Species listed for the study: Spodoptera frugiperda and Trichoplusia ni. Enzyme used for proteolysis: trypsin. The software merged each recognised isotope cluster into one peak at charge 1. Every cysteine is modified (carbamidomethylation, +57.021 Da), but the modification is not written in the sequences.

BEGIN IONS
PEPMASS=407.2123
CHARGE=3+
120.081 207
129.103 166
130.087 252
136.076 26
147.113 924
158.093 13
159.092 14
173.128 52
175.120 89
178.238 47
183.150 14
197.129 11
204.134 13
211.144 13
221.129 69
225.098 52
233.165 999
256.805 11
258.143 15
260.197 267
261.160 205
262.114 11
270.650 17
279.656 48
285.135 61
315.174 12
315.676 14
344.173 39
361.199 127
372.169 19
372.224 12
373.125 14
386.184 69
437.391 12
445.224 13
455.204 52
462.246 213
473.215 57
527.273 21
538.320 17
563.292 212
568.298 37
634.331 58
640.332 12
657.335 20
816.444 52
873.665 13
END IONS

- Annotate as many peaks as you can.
  175.120: y1; 361.199: y2; 462.246: y3; 563.292: y4; 634.331: y5; 386.184: b3; 473.215: b4; 657.335: b6; 158.093: y1-17; 344.173: y2-17; 445.224: y3-17; 816.444: y7-18; 455.204: b4-18; 221.129: a2; 372.169: int. FHS; 120.081: F immonium; 159.092: W immonium

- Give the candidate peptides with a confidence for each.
  TFHSLATTWR
How sure: 99%

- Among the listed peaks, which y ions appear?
  y1, y2, y3, y4 and y5.

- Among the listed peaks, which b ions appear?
  b3, b4 and b6.

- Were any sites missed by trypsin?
  No site was missed.